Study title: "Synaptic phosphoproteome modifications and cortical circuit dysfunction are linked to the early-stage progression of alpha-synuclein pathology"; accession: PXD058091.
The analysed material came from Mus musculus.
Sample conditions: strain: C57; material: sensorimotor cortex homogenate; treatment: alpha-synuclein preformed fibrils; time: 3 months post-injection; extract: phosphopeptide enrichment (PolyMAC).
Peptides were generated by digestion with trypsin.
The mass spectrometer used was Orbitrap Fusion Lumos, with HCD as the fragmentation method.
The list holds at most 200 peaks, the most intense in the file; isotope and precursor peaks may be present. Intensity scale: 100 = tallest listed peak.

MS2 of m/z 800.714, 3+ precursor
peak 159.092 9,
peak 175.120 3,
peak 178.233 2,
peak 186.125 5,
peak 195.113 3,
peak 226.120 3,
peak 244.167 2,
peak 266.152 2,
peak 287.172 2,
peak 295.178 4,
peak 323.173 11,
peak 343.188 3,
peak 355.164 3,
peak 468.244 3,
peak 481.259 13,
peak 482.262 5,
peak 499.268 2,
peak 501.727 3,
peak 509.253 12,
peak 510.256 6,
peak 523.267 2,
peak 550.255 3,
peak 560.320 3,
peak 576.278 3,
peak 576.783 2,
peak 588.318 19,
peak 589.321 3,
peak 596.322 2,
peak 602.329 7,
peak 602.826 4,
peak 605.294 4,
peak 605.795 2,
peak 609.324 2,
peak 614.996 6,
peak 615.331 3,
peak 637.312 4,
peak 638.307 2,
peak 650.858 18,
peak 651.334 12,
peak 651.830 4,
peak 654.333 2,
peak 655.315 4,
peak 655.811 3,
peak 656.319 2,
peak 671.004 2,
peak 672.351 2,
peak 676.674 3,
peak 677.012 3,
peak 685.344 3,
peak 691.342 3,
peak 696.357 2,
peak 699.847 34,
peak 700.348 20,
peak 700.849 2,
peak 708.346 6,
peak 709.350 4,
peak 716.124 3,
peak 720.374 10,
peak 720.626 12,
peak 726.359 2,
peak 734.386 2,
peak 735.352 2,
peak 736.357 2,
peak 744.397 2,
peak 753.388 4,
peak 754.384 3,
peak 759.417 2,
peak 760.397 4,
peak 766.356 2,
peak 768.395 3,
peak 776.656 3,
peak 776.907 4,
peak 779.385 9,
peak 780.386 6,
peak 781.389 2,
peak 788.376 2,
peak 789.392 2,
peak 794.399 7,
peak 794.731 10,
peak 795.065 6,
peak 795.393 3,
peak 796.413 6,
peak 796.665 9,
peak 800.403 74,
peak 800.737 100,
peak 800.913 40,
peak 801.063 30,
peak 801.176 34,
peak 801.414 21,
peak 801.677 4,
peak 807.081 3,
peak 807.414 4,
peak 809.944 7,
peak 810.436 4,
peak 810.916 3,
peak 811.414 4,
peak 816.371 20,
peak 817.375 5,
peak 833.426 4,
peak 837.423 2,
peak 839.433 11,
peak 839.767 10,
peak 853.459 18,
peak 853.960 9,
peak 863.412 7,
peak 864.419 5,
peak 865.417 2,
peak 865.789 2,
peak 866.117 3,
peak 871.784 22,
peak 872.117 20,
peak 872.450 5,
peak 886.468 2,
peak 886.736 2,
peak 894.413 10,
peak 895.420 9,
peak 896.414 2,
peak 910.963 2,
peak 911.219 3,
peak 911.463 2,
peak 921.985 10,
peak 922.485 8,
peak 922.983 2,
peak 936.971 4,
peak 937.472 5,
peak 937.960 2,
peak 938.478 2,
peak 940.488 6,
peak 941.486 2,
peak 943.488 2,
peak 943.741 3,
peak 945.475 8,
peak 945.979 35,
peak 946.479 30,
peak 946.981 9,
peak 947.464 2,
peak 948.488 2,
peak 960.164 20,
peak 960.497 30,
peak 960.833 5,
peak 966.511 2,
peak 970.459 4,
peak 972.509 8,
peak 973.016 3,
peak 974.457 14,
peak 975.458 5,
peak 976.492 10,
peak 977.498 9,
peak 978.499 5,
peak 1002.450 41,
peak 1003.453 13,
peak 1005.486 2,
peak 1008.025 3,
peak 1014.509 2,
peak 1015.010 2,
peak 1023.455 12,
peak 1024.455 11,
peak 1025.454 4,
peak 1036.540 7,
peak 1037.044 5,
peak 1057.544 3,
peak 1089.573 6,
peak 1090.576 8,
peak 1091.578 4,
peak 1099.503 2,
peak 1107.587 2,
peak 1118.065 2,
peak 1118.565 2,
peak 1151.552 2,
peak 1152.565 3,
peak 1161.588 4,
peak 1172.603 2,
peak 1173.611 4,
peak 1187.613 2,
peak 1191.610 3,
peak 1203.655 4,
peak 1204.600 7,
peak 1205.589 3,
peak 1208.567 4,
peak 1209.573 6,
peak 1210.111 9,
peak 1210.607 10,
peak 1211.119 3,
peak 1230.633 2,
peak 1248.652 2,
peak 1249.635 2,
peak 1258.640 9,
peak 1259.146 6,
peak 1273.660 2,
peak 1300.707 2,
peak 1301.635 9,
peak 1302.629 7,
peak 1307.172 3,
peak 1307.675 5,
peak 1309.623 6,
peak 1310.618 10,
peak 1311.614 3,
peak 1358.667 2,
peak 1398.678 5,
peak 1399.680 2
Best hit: RQVDEGMWPPPNNLLNQS(+79.97)PK [0.60]
Measured neutral mass: 2399.120 Da
Matched peaks: {"159.09": "imm W", "244.17": "y2", "481.26": "b4-H2O", "482.26": "b4-H2O 13C", "499.27": "b4", "501.73": "b8 2+", "550.26": "b9 2+", "602.33": "y11-H3PO4 2+", "602.83": "y11-H3PO4 2+ 13C", "638.31": "b11-H2O 2+", "650.86": "y12-H3PO4 2+", "691.34": "y12-NH3 2+", "699.85": "y12 2+", "700.35": "y12 2+ 13C", "700.85": "y12 2+ 13C2", "766.36": "y6", "788.38": "a7", "816.37": "b7", "817.38": "b7 13C", "974.46": "a8", "975.46": "a8 13C", "1002.45": "b8", "1003.45": "b8 13C", "1099.50": "b9", "1203.66": "y11-H3PO4", "1300.71": "y12-H3PO4", "1301.64": "y11", "1302.63": "y11 13C", "1398.68": "y12", "1399.68": "y12 13C"}